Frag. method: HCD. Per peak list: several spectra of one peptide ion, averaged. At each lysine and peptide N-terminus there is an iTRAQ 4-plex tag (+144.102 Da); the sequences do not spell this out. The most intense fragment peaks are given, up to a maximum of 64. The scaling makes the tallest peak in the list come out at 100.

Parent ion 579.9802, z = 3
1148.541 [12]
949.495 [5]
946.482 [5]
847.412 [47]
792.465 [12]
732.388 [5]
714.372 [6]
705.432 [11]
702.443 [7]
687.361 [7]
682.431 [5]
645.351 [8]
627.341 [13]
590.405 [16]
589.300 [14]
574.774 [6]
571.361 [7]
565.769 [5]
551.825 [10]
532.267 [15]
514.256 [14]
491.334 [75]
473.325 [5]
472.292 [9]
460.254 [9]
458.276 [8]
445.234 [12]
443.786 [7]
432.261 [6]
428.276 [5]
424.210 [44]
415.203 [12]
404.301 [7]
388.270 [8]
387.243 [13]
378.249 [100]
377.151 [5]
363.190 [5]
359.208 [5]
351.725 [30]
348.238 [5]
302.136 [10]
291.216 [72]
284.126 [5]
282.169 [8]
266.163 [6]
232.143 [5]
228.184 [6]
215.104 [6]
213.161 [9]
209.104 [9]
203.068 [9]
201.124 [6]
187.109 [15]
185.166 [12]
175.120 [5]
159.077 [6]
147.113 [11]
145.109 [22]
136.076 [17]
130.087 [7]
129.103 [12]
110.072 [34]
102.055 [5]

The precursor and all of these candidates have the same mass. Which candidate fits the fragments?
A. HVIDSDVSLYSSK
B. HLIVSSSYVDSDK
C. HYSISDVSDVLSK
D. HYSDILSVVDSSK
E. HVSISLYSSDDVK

Best fit: C

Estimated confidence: 0.99
Ions assigned: 110.07 Imm-H, 136.08 Imm-Y, 145.11 intact tag, 185.17 int VL-CO, 187.11 int VS, 201.12 int SI, 203.07 int SD, 213.16 int VL, 215.10 int DV, 282.17 b1+, 284.13 int SDV-H2O, 291.22 y1+, 302.14 int SDV, 378.25 y2+, 415.20 b6-H2O++, 424.21 b6++, 445.23 b2+, 473.33 y3-H2O+, 491.33 y3+, 514.26 b3-H2O+, 532.27 b3+, 565.77 b9-H2O++, 574.77 b9++, 590.41 y4+, 627.34 b4-H2O+, 645.35 b4+, 705.43 y5+, 714.37 b5-H2O+, 732.39 b5+, 792.47 y6+, 847.41 b6+, 946.48 b7+, 1148.54 b9+